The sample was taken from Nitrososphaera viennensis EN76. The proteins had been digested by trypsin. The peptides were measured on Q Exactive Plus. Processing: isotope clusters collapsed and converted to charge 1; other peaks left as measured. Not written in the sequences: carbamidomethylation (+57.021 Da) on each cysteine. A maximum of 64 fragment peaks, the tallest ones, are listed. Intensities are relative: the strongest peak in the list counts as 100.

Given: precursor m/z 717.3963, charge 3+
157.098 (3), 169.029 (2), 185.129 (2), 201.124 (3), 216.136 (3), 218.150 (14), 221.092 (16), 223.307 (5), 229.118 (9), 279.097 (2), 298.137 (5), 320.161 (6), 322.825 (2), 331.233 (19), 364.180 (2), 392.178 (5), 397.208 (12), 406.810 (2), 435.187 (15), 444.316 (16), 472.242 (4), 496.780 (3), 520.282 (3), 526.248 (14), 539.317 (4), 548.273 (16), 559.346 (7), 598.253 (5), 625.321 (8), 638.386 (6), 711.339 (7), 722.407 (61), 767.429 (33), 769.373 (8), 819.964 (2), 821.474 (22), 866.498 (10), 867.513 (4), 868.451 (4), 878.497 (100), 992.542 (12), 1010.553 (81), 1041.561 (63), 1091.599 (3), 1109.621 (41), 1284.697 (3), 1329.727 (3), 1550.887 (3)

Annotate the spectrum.
157.098 int. GV
185.129 int. IA
201.124 y2-17
218.150 y2
221.092 int. YG
229.118 int. VE
279.097 int. YD
298.137 int. PEA
320.161 int. GVY
331.233 y3
392.178 int. YDI
397.208 int. PEAV
435.187 int. GVYD
444.316 y4
496.780 b10-18^2
526.248 int. PEAVE
539.317 b5
559.346 y5
625.321 int. PEAVEV
638.386 b6
722.407 y6
767.429 b7
821.474 y7
866.498 b8
878.497 y8
992.542 b10-18
1010.553 b10
1041.561 y9
1091.599 b11-18
1109.621 b11
1284.697 y12

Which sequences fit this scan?
KLPEAVEVSGVYGVYDIIAK
Confidence: 0.99

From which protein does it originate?
Putative transcriptional regulator, AsnC family (NVIE_029150, A0A060HVW9), residues 24 to 43.

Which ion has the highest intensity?
m/z 878.497 is labelled y8, which refers to the last 8 residues (GVYDIIAK), charge 1+.

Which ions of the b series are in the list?
b5, b6, b7, b8, b10 and b11.